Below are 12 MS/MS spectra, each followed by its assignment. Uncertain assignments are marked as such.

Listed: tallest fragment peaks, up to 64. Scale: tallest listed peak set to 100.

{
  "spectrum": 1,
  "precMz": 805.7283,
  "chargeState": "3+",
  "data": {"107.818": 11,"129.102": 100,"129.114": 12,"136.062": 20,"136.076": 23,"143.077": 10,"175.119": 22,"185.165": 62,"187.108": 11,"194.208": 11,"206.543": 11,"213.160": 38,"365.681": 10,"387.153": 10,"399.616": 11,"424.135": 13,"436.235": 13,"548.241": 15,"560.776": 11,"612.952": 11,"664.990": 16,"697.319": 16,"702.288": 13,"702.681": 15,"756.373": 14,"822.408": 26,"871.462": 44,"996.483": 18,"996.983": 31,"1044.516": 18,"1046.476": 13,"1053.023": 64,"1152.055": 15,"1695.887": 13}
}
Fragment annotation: no ion series assigned
Putative peptide: not identified

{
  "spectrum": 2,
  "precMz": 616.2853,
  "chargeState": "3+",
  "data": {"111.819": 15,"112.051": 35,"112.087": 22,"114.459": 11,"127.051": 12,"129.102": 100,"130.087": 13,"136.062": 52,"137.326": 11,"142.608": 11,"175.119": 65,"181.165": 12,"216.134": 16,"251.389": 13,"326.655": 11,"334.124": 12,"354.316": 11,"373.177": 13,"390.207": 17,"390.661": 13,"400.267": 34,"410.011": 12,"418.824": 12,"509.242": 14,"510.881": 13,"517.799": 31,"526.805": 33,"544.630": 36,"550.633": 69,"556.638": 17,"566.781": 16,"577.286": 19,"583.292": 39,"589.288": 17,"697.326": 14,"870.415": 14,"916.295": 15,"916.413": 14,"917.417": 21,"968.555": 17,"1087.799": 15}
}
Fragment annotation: no ion series assigned
Putative peptide: unknown

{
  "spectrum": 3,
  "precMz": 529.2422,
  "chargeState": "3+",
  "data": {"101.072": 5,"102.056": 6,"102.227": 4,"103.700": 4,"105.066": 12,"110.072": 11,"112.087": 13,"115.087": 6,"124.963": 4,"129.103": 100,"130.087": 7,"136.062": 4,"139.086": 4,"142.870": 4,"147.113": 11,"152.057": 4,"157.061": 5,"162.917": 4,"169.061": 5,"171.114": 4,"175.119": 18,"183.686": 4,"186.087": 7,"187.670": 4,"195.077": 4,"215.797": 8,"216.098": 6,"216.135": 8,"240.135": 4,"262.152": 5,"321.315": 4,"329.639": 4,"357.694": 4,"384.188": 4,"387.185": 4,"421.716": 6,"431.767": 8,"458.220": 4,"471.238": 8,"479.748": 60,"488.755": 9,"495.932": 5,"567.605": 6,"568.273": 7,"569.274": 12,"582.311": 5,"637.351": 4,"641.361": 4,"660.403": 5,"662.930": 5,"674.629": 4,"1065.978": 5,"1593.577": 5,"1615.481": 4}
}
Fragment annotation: no ion series assigned
Putative peptide: none found

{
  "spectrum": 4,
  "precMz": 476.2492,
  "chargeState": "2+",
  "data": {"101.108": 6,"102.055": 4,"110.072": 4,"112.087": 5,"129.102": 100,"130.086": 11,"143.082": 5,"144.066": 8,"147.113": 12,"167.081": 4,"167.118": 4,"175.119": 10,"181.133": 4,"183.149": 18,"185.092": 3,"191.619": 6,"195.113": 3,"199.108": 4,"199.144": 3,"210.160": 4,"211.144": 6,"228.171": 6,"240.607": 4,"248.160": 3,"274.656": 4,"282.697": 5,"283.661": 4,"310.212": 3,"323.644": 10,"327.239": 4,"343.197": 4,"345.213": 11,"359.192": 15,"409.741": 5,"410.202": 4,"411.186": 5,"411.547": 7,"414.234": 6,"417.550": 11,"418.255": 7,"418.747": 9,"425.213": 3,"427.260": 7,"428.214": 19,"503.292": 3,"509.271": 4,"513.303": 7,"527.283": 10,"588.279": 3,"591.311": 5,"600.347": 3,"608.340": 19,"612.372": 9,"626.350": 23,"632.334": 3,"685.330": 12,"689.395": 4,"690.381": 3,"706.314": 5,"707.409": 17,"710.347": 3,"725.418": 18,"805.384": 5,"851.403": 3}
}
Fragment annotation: no ion series assigned
Putative peptide: not identified

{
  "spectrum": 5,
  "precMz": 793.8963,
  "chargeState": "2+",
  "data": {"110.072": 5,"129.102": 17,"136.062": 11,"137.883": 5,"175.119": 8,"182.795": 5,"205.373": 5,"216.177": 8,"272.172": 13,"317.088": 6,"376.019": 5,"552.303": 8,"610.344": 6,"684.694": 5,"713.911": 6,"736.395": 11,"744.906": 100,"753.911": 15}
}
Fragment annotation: no ion series assigned
Putative peptide: no peptide assigned

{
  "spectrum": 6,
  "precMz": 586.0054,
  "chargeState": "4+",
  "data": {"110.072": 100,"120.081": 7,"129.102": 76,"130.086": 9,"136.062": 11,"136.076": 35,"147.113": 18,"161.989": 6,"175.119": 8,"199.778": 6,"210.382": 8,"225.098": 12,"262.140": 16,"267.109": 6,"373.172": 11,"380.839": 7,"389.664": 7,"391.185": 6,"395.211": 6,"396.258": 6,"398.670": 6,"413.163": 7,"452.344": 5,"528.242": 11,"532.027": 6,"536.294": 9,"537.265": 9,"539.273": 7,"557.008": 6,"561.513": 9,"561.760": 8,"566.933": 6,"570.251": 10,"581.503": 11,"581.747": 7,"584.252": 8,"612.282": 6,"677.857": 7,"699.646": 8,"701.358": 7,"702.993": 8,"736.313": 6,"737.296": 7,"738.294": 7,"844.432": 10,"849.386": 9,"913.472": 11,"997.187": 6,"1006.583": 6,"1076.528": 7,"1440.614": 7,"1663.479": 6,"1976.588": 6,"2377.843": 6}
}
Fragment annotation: no ion series assigned
Putative peptide: unidentified

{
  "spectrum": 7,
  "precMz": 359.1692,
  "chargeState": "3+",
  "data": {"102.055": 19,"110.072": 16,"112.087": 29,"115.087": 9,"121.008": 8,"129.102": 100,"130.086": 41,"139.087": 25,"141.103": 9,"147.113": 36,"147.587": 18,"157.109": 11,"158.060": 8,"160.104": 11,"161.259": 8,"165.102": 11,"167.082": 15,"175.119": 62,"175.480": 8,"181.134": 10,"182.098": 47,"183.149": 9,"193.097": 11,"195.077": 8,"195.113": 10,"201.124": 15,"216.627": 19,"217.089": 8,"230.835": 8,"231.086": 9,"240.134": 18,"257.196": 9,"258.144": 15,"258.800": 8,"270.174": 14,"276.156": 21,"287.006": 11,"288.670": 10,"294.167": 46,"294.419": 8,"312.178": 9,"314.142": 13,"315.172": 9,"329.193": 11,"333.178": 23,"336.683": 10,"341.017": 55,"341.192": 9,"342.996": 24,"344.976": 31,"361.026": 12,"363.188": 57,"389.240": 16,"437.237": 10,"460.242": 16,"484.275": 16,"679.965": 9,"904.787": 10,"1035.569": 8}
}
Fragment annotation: no ion series assigned
Putative peptide: no reliable match

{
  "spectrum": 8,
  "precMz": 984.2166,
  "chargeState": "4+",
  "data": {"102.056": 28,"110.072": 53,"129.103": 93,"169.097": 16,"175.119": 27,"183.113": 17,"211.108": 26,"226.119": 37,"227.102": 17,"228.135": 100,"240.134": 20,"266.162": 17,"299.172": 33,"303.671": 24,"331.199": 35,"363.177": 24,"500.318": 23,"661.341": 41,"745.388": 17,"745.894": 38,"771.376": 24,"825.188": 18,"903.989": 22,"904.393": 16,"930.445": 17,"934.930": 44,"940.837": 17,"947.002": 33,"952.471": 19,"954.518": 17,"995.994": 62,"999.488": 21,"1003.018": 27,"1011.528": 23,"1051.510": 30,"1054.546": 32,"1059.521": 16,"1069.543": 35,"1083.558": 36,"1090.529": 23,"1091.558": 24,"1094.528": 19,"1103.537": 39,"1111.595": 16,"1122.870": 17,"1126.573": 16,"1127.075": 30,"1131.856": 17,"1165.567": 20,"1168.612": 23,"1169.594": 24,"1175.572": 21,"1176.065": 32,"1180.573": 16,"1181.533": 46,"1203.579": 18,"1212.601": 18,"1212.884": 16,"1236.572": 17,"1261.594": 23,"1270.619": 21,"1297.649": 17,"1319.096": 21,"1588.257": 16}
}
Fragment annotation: no ion series assigned
Putative peptide: unassigned

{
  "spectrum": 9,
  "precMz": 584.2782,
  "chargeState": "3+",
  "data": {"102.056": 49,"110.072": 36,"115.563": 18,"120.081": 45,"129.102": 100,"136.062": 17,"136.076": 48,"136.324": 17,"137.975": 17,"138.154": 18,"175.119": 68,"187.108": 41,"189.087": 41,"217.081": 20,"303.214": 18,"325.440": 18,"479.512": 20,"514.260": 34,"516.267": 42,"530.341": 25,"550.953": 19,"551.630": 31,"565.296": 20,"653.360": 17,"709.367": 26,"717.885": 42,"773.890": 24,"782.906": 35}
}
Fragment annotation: no ion series assigned
Putative peptide: none found

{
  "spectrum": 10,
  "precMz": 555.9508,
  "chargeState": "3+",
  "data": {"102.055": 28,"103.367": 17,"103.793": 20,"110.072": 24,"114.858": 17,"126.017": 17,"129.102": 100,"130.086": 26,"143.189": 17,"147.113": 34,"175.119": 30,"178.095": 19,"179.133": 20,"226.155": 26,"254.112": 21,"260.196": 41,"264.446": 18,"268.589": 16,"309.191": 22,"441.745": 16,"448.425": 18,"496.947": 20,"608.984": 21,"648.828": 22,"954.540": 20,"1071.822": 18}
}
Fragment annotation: no ion series assigned
Putative peptide: unknown

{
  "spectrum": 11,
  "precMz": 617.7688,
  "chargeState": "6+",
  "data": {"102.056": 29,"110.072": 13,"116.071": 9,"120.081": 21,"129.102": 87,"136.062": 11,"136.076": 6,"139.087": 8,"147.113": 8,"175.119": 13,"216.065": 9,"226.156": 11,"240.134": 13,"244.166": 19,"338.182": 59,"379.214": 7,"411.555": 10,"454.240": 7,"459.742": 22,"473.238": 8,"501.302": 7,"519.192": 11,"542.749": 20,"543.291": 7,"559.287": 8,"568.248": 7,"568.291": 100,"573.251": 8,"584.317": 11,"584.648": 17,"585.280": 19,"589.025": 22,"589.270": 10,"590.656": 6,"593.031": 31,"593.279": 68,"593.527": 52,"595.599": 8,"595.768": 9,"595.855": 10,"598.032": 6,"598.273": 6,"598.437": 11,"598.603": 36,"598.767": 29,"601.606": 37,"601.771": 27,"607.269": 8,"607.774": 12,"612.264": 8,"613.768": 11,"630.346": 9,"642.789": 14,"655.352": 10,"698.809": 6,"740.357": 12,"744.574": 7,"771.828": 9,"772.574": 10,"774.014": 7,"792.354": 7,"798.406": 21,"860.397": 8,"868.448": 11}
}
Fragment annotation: no ion series assigned
Putative peptide: not identified

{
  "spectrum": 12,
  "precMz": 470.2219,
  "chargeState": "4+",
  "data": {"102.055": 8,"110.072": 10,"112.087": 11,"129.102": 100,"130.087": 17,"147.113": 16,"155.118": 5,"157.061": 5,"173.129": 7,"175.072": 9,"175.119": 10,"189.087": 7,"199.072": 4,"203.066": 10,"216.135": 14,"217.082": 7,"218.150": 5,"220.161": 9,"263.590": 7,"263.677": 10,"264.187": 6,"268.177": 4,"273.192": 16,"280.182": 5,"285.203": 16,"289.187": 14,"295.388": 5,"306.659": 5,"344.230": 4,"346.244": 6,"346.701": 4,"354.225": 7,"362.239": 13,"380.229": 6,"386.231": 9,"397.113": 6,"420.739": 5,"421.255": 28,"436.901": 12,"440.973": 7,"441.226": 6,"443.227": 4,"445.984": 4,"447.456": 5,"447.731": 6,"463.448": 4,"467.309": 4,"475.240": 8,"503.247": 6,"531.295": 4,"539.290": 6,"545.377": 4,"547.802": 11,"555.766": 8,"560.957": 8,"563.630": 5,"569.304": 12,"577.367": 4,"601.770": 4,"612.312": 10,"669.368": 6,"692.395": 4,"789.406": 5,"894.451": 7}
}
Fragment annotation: no ion series assigned
Putative peptide: not identified

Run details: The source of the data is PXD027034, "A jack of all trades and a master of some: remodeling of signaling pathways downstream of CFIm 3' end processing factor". The sample comes from Homo sapiens. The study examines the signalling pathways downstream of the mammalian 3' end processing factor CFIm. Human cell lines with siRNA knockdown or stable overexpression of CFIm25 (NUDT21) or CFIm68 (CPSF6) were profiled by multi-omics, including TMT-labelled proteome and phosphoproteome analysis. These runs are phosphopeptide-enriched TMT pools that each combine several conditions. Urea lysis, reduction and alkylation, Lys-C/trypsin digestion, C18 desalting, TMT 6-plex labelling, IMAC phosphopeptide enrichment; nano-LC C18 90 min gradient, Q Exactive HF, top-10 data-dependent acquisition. Acquired on Q Exactive HF.